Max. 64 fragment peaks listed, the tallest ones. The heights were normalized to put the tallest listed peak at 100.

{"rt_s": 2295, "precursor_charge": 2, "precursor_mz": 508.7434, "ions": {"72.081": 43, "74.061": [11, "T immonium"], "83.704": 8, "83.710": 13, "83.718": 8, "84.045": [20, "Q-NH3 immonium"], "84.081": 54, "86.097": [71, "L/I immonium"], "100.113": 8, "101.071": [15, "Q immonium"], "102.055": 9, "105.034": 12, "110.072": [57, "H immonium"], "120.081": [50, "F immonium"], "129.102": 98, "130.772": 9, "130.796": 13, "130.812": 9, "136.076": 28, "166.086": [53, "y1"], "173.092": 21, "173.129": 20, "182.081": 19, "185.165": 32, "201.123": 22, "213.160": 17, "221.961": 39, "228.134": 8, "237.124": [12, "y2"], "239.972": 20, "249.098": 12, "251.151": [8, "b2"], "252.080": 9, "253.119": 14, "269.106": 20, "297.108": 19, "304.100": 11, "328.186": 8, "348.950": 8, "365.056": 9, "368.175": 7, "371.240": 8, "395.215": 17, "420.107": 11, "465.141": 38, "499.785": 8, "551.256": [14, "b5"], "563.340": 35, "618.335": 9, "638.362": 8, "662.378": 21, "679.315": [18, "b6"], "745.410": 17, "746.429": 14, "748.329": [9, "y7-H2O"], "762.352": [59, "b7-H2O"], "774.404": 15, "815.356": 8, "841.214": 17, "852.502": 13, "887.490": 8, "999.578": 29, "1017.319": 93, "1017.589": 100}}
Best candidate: IHDGQQTAF - very strong
PTMs: none | Chemical formula: C44H65N13O15 | Calculated monoisotopic mass: 1015.4723 Da | Mass error: -0.1 ppm | Matched intensity: 27% | Bond coverage: 5 of 8 | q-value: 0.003 | Source protein: LLGL scribble cell polarity complex component 2 (LLGL2, Q6P1M3) | Order not fixed by the main ion series: I1-H2, D3-Q5

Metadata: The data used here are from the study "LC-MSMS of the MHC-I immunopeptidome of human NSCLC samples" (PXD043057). Sample source (organism): Homo sapiens. Sample details: material: lung tumor tissue; clinical group: non-small cell lung carcinoma; extract: MHC class I immunoprecipitation (W6/32), eluted peptides. A protease was not used on the sample before the peptides were measured. The mass spectrometer was orbitrap.